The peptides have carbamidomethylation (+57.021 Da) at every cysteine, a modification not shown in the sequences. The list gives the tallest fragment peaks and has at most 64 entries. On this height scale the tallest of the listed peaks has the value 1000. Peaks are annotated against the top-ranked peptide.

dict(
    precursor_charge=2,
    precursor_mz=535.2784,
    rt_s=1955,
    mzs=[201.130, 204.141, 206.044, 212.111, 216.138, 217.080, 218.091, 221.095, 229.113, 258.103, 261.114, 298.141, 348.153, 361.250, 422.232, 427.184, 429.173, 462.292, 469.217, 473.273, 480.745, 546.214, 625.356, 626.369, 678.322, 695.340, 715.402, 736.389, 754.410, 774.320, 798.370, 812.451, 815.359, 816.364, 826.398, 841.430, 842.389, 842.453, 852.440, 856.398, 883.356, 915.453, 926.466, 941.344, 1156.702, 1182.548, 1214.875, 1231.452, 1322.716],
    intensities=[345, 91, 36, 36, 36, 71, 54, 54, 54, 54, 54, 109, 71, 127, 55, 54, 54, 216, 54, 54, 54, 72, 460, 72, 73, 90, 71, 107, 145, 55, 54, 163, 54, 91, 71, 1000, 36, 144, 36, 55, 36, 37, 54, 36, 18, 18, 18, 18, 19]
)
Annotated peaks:
462.29,y4
625.36,y5
841.43,y7
736.39,y6-H2O
298.14,b3-H2O
427.18,b4-H2O
217.08,internal SE
What it could be: {"EVSEYTTIK": "good, 90%"}
Modified residues: none; Formula: C47H76N10O18; Precursor error: +7.8 ppm; Explained intensity: 42%; Order taken from the database: E1-V2, S3-E4, T6-K9

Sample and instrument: Sample species: Oncorhynchus mykiss. Conditions of this sample: material: posterior intestinal mucosa; treatment: Yersinia ruckeri biotype 2 (A7959-11) bath exposure; time: 3 days post exposure; extract: FASP tryptic digest. Digestion enzyme: trypsin. What were the spectra measured on? TripleTOF 5600.